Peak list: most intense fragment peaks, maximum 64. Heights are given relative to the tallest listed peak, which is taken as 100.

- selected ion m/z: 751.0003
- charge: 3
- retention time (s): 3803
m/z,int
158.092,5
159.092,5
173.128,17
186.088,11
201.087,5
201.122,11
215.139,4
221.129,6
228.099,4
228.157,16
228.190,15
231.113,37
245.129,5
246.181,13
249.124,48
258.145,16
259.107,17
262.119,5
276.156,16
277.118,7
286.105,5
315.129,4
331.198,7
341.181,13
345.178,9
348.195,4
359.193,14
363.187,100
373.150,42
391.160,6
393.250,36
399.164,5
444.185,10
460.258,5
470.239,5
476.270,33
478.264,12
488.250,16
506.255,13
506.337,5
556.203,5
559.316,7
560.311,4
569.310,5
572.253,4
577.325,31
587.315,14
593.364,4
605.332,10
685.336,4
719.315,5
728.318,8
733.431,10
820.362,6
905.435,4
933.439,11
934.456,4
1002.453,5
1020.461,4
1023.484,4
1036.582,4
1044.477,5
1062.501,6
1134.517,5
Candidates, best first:
1. EFNAETFTFHADIC[+47.9847]TLSEK, probability 0.40
Measured neutral mass: 2249.979 Da
Matched peaks: {"158.09": "int NA-CO", "173.13": "int LS-CO", "186.09": "int NA", "201.09": "int AE", "201.12": "int LS", "215.14": "int TL", "249.12": "a2", "258.15": "y2-H2O", "259.11": "b2-H2O", "262.12": "int FN", "276.16": "y2", "277.12": "b2", "315.13": "int NAE", "345.18": "y3-H2O", "363.19": "y3", "373.15": "b3-H2O", "391.16": "b3", "444.19": "b4-H2O", "476.27": "y4", "559.32": "y5-H2O", "577.33": "y5", "728.32": "y6"}

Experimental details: Sample source (organism): Homo sapiens. Proteolytic enzyme: trypsin. Fragmentation by HCD.